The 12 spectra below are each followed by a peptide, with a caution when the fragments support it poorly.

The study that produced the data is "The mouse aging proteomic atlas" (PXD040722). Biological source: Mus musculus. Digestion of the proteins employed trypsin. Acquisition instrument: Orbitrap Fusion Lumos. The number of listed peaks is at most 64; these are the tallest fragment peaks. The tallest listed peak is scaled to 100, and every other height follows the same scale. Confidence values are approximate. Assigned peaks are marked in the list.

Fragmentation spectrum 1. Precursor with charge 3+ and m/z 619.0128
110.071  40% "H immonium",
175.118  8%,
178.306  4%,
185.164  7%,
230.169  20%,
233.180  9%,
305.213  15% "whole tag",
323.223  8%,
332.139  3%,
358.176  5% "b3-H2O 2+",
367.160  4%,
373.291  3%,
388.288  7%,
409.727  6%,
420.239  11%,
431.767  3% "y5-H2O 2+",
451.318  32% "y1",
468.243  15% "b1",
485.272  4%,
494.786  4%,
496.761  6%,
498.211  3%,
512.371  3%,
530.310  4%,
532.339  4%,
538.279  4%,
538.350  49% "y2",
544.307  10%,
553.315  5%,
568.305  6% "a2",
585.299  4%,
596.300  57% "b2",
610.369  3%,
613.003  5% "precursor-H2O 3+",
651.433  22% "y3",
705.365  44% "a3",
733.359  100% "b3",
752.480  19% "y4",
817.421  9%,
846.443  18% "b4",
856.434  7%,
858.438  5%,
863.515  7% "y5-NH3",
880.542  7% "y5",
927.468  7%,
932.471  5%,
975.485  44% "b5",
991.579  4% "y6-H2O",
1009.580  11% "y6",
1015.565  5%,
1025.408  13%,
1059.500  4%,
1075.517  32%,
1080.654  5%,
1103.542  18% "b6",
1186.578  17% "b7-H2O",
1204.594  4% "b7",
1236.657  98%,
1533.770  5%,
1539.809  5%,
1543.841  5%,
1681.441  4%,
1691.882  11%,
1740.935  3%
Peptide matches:
1) [+304.2071]-M[+31.9898]QHLEQTLSK[+304.2071] (prob. 0.90)
Calculated mass: 1854.0166 Da | Order not shown by the fragments: none

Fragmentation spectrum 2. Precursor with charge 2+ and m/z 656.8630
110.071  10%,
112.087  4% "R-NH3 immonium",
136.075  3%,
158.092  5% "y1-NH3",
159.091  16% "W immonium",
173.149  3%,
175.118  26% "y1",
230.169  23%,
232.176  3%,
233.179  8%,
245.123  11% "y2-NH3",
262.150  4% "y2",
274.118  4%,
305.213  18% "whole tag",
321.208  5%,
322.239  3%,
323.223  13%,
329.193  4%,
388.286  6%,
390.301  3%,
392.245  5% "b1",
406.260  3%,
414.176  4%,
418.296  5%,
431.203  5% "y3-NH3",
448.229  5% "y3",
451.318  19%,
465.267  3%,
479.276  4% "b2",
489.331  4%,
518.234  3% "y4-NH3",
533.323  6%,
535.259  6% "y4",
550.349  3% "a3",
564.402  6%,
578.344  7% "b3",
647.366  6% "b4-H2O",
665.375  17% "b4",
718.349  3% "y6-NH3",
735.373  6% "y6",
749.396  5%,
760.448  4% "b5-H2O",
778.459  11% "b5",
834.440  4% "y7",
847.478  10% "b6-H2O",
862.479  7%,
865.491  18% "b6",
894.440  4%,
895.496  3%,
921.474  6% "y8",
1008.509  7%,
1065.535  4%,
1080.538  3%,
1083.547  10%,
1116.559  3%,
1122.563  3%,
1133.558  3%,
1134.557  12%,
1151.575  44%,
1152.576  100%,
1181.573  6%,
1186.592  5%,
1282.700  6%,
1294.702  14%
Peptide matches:
1) [+304.2071]-SSVSLSWSR (prob. 0.99)
Calculated mass: 1311.7108 Da | Order not shown by the fragments: none

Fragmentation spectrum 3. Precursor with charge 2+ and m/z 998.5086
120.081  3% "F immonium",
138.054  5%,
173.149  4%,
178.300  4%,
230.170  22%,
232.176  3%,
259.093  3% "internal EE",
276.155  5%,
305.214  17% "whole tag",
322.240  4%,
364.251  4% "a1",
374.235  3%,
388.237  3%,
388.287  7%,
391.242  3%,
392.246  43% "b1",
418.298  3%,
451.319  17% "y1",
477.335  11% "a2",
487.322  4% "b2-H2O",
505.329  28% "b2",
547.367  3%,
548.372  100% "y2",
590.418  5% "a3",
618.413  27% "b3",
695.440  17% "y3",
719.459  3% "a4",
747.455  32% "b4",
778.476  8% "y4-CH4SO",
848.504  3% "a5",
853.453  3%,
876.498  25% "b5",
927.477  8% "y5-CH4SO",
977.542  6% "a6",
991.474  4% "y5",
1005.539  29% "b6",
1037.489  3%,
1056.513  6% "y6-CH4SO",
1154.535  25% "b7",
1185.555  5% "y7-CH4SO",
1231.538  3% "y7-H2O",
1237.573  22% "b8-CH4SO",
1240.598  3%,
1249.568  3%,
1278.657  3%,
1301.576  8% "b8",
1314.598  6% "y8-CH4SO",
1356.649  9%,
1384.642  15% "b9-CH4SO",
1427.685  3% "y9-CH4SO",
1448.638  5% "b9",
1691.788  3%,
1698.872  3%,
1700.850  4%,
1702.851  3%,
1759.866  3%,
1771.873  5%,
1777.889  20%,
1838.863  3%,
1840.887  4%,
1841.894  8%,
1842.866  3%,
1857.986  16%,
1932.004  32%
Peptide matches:
1) [+304.2071]-SILEEEC[+45.9877]M[+15.9949]FPK[+304.2071] (prob. 0.90)

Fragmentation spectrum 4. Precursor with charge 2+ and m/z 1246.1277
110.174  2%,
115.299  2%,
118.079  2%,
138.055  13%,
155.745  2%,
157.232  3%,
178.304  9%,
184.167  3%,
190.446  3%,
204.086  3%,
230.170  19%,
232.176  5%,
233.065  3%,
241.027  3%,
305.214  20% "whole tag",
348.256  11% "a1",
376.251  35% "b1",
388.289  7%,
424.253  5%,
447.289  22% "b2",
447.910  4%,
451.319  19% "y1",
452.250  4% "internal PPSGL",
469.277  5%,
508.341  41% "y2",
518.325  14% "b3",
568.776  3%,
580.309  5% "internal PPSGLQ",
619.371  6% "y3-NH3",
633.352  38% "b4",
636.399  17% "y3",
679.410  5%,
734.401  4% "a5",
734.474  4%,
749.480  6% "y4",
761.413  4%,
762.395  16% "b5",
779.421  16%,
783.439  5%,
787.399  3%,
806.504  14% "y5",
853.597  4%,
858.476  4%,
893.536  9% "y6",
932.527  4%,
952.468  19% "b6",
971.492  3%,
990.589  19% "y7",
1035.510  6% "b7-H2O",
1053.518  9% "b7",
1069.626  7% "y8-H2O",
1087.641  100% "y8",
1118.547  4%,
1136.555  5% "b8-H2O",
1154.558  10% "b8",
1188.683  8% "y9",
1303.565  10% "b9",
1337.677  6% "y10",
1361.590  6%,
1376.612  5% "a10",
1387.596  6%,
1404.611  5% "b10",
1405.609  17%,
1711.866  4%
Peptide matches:
1) [+304.2071]-AAADEW[+3.9949]TTC[+45.9877]TPPSGLQGK[+304.2071] (prob. 0.40)
2) other (prob. 0.60)

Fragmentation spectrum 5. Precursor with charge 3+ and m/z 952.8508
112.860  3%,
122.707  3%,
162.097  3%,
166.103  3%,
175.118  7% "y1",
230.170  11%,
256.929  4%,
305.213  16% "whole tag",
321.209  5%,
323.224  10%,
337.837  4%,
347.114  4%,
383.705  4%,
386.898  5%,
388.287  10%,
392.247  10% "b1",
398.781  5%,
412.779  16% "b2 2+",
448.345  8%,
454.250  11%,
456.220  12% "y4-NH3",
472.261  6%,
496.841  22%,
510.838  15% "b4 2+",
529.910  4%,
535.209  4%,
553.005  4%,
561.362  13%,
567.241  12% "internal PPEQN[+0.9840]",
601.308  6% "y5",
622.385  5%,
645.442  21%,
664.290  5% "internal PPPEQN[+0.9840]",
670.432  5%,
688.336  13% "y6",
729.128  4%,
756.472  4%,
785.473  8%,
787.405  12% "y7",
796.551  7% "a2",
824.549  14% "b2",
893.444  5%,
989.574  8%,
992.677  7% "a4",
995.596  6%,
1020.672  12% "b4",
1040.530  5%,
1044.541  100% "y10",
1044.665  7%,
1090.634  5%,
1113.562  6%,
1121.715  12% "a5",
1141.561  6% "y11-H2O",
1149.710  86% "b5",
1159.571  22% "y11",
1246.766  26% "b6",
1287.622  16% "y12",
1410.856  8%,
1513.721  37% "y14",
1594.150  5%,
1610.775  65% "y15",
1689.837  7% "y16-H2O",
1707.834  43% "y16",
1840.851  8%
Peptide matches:
1) [+304.2071]-SK[+304.2071]PVEPPPEQN[+0.9840]GSIVSQPNSR (prob. 0.99)
Calculated mass: 2855.5274 Da | Order not shown by the fragments: P3-V4, P8-E9, G12-I14, Q17-S20

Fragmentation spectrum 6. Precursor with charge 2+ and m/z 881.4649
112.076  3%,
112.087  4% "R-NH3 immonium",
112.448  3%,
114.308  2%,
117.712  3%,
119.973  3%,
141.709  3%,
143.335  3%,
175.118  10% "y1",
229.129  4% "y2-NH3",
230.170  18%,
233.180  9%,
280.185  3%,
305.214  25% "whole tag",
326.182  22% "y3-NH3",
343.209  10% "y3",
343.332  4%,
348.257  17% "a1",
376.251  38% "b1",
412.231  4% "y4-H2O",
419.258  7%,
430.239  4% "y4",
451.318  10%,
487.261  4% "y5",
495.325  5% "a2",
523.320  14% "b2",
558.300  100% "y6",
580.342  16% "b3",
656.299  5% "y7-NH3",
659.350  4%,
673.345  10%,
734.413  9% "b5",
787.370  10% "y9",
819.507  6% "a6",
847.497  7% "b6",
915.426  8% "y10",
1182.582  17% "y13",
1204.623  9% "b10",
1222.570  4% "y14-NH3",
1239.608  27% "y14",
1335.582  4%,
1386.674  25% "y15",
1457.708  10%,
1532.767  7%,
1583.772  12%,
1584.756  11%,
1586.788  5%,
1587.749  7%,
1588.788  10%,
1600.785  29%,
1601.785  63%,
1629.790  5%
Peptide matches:
1) [+304.2071]-AFGPGLQGGN[+0.9840]AGSPAR (prob. 0.99)
Calculated mass: 1760.9130 Da | Order not shown by the fragments: P4-G5, G8-N10, P14-A15

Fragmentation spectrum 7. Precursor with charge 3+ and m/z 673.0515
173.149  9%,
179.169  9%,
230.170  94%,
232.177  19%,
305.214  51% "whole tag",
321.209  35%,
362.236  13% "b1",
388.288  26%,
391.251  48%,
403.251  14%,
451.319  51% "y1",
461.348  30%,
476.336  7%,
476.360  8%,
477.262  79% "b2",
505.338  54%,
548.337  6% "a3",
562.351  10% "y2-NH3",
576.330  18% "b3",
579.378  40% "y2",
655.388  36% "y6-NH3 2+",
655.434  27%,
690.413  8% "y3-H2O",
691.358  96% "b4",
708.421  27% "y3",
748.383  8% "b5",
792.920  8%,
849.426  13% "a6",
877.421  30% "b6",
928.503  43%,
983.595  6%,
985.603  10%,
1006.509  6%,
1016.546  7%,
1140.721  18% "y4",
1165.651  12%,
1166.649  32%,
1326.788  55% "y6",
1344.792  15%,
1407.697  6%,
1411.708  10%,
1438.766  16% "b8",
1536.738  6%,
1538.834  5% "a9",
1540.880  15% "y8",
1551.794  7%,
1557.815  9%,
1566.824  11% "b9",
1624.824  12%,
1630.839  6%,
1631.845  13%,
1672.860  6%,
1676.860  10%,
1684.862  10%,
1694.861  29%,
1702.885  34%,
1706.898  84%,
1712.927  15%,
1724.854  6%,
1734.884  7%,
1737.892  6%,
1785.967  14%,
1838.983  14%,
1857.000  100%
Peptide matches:
1) [+304.2071]-GDVN[+0.9840]GEK[+304.2071]EQK[+304.2071] (prob. 0.99)
Calculated mass: 2016.1309 Da | Order not shown by the fragments: none

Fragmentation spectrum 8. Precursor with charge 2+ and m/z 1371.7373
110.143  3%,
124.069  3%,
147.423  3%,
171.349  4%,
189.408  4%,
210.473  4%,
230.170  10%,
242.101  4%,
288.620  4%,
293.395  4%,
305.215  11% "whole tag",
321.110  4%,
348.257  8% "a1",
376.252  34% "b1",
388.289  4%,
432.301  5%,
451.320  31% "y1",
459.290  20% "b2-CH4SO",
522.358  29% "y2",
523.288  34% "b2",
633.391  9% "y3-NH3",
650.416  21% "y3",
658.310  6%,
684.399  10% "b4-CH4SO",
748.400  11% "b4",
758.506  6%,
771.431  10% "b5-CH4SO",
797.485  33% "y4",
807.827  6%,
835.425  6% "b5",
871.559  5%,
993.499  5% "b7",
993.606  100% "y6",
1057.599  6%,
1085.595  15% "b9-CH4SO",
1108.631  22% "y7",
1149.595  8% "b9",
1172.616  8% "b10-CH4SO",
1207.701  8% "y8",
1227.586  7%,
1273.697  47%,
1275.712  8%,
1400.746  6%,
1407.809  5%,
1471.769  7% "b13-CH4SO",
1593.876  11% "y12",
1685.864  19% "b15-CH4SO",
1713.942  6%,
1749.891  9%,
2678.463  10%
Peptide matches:
1) [+304.2071]-AM[+15.9949]PQSGTGVSVEAVDPVFQAK[+304.2071] (prob. 0.98)
Calculated mass: 2741.4555 Da | Order not shown by the fragments: P3-Q4, G6-T7, G8-V9, S10-A13, P16-V17

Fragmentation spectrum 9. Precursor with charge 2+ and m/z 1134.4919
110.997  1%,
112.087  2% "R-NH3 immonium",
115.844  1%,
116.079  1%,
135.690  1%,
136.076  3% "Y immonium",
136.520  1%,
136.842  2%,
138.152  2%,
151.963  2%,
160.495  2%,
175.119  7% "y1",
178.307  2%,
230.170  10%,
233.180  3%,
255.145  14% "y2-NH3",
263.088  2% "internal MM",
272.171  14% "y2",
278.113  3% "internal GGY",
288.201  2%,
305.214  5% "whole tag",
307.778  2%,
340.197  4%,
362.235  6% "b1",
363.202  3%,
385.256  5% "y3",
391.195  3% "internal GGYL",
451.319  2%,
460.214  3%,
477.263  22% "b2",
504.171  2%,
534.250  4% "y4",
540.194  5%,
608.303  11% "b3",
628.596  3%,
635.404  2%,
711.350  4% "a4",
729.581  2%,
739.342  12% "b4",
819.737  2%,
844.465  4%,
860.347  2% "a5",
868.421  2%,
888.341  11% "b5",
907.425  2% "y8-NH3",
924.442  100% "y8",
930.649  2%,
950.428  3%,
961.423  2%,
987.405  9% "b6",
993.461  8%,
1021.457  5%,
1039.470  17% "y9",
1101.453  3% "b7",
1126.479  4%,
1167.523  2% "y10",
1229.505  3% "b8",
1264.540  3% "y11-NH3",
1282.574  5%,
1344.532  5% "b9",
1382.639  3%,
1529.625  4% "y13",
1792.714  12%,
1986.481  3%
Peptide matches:
1) [+304.2071]-GDMMC[+45.9877]VNQN[+0.9840]GGYLC[+45.9877]IPR (prob. 0.90)

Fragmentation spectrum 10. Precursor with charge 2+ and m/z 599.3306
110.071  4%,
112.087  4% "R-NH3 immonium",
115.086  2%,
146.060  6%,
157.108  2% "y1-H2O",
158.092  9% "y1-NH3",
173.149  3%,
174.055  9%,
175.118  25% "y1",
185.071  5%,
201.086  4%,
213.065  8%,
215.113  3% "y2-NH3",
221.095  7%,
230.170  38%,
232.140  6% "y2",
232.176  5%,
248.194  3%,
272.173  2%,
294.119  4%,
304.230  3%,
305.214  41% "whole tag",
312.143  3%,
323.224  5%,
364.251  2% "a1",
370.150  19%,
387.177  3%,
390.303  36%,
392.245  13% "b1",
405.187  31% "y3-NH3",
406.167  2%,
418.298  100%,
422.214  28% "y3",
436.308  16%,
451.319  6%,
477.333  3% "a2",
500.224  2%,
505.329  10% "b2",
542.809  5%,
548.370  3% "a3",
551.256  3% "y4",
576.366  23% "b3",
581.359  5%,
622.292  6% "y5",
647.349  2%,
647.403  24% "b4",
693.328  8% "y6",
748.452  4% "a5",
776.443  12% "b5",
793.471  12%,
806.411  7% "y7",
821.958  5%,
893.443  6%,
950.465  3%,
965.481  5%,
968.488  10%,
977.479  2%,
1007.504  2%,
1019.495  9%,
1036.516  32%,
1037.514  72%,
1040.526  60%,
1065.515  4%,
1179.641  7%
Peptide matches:
1) [+304.2071]-SLAAEW[+3.9949]GR (prob. 0.90)
Calculated mass: 1196.6474 Da | Order not shown by the fragments: none

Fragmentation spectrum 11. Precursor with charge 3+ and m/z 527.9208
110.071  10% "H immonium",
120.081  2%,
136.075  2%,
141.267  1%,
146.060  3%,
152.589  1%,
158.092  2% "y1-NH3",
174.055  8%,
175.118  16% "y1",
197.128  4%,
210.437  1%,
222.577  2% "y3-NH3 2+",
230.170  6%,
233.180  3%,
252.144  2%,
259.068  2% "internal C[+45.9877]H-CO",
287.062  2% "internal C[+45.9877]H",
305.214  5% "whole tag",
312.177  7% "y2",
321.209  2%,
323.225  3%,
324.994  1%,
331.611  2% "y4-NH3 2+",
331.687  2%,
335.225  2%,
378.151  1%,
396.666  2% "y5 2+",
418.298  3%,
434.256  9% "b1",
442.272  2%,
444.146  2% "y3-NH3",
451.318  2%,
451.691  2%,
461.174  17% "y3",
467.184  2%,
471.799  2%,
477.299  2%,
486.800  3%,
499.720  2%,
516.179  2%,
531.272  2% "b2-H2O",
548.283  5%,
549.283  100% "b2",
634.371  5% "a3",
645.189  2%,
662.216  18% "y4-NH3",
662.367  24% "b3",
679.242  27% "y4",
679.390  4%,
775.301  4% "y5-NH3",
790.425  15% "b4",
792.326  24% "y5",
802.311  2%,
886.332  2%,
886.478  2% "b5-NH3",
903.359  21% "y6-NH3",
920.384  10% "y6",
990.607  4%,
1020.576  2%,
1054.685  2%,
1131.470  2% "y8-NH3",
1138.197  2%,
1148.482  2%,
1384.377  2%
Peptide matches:
1) [+304.2071]-EDLQLW[+31.9898]C[+45.9877]HR (prob. 0.40)
2) other (prob. 0.60)

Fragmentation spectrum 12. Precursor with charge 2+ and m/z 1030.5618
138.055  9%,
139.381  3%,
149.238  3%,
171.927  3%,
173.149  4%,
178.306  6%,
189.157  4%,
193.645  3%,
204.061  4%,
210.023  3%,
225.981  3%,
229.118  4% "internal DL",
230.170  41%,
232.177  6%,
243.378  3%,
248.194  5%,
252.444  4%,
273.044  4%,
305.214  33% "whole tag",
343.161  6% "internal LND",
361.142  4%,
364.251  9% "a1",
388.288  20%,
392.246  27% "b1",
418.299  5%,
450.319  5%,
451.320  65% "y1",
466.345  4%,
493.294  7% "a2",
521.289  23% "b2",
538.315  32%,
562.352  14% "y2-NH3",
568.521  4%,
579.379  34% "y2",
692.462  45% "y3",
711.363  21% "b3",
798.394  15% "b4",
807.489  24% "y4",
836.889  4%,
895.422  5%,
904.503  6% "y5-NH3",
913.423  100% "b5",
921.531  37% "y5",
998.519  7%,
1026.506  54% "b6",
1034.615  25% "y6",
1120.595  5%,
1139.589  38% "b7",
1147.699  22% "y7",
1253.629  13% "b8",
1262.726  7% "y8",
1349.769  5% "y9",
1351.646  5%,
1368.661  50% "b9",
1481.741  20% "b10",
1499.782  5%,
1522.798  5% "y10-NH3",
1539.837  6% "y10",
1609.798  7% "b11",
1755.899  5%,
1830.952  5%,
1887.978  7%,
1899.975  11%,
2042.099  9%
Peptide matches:
1) [+304.2071]-SEW[+3.9949]SDLLNDLQK[+304.2071] (prob. 0.90)
Calculated mass: 2059.1083 Da | Order not shown by the fragments: none